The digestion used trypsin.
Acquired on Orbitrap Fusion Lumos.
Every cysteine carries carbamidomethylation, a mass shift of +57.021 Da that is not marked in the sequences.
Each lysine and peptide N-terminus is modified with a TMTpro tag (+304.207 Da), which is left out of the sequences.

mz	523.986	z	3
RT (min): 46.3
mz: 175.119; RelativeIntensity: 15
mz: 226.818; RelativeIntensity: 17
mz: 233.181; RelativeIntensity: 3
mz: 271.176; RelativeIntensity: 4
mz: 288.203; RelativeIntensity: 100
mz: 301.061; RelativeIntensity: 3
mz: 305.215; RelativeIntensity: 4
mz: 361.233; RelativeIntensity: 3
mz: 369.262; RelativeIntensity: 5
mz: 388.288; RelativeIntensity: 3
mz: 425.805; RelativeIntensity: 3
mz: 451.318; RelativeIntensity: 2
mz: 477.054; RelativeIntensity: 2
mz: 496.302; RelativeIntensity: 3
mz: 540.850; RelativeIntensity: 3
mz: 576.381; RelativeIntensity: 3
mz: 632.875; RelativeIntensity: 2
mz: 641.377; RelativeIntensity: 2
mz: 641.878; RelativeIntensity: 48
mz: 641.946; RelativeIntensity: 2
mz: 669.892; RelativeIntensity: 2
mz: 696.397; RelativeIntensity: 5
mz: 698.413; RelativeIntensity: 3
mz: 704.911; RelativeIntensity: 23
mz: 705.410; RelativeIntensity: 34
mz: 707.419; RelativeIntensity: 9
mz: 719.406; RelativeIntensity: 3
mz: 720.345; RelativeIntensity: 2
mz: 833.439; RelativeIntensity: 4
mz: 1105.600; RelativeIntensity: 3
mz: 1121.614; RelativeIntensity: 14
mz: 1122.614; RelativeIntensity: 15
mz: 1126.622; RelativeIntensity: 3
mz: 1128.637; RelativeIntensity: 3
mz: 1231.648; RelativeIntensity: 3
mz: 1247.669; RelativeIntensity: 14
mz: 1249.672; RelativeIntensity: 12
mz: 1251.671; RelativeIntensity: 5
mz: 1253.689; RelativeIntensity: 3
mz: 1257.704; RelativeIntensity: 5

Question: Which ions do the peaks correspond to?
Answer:
y1 +R 175.119
y2 +I 288.203
y6 720.345
y7 +L 833.439
b1++ +K 369.262
b2++ +L 425.805
b4++ +TQ(+0.98) 540.850
b6++ +SD 641.878
b7++ +I 698.413
y2-NH3 271.176
b6-H2O++ 632.875
tag ion 305.215

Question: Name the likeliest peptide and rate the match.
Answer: KLTQ(+0.98)SDIR (good, 95%)

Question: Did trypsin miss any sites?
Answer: 1 missed: after K1.

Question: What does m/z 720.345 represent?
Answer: m/z: 720.345 | Ion: y6 | Description: the last 6 residues (TQSDIR), charge 1+

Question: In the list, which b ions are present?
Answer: b1, b2, b4, b6 and b7.

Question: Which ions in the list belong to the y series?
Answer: y1, y2, y6 and y7.